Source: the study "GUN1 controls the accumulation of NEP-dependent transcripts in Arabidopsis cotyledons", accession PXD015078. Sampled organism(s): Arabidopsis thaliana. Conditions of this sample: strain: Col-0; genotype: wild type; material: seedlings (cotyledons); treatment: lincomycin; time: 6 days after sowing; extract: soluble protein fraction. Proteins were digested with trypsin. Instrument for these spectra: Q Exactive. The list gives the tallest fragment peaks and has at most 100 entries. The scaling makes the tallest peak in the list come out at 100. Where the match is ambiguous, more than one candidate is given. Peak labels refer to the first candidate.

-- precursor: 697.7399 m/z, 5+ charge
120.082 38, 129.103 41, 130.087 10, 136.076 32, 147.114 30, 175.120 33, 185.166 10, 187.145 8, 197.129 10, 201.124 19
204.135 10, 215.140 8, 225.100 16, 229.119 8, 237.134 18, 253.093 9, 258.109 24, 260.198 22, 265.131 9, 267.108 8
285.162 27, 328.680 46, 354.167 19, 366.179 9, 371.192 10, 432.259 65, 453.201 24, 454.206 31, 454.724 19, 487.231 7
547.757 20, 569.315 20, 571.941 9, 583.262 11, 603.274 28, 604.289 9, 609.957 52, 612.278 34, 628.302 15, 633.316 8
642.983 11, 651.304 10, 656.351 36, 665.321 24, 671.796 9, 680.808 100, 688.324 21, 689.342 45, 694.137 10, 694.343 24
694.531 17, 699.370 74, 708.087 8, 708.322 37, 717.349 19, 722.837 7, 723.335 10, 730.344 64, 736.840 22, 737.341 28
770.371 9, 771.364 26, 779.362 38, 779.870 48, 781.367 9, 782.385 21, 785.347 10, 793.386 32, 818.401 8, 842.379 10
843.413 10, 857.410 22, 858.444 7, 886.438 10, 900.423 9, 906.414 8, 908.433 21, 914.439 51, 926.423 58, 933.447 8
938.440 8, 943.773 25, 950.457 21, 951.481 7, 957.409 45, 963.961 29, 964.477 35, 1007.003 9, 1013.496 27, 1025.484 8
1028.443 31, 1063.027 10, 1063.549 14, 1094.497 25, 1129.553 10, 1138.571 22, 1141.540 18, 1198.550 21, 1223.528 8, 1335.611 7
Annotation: 175.120 (y1), 432.259 (y4), 569.315 (y5), 285.162 (y5^2), 656.351 (y6), 328.680 (y6^2), 771.364 (y7), 908.433 (y8), 454.724 (y8^2), 1094.497 (y10), 547.757 (y10^2), 1223.528 (y11), 612.278 (y11^2), 680.808 (y12^2), 454.206 (y12^3), 730.344 (y13^2), 487.231 (y13^3), 779.870 (y14^2), 886.438 (y16^2), 950.457 (y17^2), 1007.003 (y18^2), 717.349 (y19^3), 843.413 (y23^3), 842.379 (b7), 957.409 (b8), 1028.443 (b9), 1141.540 (b10), 1198.550 (b11), 1335.611 (b12), 736.840 (b13^2), 793.386 (b14^2), 857.410 (b15^2), 571.941 (b15^3), 914.439 (b16^2), 609.957 (b16^3), 963.961 (b17^2), 642.983 (b17^3), 1013.496 (b18^2), 1063.027 (b19^2), 943.773 (b25^3), 603.274 (y11-H2O^2), 671.796 (y12-H2O^2), 694.137 (prec-H2O^5), 694.343 (prec-NH3^5), 201.124 (SI internal), 225.100 (SH internal), 237.134 (VH internal), 253.093 (HD internal), 258.109 (ADA internal), 267.108 (HE internal), 366.179 (VHE internal), 371.192 (ADAI internal), 120.082 (imm(F)), 737.341 (b13^2 M+1)
Peptide: SENH(cam)VFADAIGHHIQNVVVHEGEHDSHGSIR
How sure: about even
Alternative assignments: SE(cam)NHVFADAIGHHIQNVVVHEGEHDSHGSIR (less likely)
The fragments leave the site open.